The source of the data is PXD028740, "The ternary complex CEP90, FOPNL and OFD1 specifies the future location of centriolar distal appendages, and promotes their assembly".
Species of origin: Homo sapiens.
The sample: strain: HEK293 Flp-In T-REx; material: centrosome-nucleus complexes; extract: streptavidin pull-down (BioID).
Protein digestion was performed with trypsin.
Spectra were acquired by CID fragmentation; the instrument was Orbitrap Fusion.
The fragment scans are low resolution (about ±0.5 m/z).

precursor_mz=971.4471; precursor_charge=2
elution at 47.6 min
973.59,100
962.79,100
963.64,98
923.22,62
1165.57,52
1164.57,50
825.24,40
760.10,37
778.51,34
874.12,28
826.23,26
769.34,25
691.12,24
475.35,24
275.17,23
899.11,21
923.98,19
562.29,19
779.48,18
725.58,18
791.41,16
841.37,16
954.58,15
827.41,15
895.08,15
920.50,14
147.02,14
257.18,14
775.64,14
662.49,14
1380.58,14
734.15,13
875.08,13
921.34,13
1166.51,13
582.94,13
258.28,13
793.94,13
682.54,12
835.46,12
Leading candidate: RVFC(+57.02)VEEEDSESSLQK
Probability: 0.99
PTMs: carbamidomethylation on C4; Chemical formula: C80H128N22O32S; Monoisotopic mass: 1940.8786 Da; Mass error: +0.6 ppm; Intensity explained: 34%; Bonds covered: 8 of 15; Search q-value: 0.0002; Protein: Ribosomal RNA processing protein 1 homolog B (RRP1B, Q14684); Position in protein: 383-398; Residues whose order the peaks leave open: R1-V5, E8-D9, S10-E11, S13-L14
Annotated peaks: 147.02 (y1), 257.18 (y2-18), 275.17 (y2), 475.35 (y4), 562.29 (y5), 582.94 (b9(2+)), 662.49 (b5), 778.51 (y7), 779.48 (y7 iso1), 791.41 (b6), 920.50 (b7), 962.79 (prec-18(2+)), 1164.57 (b9), 1380.58 (b11)